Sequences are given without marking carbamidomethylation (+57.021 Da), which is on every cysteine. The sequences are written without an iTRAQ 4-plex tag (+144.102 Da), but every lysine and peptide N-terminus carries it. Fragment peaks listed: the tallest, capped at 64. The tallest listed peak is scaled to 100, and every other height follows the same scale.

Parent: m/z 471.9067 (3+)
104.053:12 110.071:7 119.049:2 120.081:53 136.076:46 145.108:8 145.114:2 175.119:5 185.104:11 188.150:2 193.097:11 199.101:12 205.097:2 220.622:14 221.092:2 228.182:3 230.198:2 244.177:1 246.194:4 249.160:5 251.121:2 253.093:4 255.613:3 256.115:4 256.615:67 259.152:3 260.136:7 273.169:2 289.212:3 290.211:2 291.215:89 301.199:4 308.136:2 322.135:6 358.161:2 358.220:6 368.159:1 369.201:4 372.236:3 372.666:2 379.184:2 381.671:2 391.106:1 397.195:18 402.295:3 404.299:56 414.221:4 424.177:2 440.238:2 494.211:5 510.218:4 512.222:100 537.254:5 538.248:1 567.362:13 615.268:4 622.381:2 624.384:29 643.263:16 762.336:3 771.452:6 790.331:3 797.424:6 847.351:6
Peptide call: DHDMFGYIK - high, 99%
Calculated monoisotopic mass: 1412.7002 Da; Precursor mass error: -1.4 ppm; From protein: NADH dehydrogenase [ubiquinone] 1 subunit C2 (Ndufc2, Q9CQ54); Protein's organism: Mus musculus; Order taken from the database: none
Ion assignments: 104.05 is imm. M, 110.07 is imm. H, 120.08 is imm. F, 136.08 is imm. Y, 145.11 is whole tag, 193.10 is GY-CO internal, 199.10 is b2(2+), 205.10 is FG internal, 221.09 is GY internal, 253.09 is HD internal, 256.62 is b3(2+), 260.14 is b1, 291.22 is y1, 322.14 is b4(2+), 368.16 is FGY internal, 369.20 is a2, 379.18 is b2-H2O, 397.20 is b2, 404.30 is y2, 424.18 is b6(2+), 494.21 is b3-H2O, 512.22 is b3, 567.36 is y3, 615.27 is a4, 624.38 is y4, 643.26 is b4, 762.34 is a5, 771.45 is y5, 790.33 is b5, 847.35 is b6

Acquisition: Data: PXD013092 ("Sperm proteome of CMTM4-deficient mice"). Organism(s): Mus musculus. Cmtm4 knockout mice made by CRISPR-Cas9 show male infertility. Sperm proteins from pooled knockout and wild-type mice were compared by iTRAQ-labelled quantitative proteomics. Recorded for this sample: material: sperm; itraq mix: Cmtm4 knockout and wild type. The enzyme used for digestion was trypsin. Instrument = Q Exactive.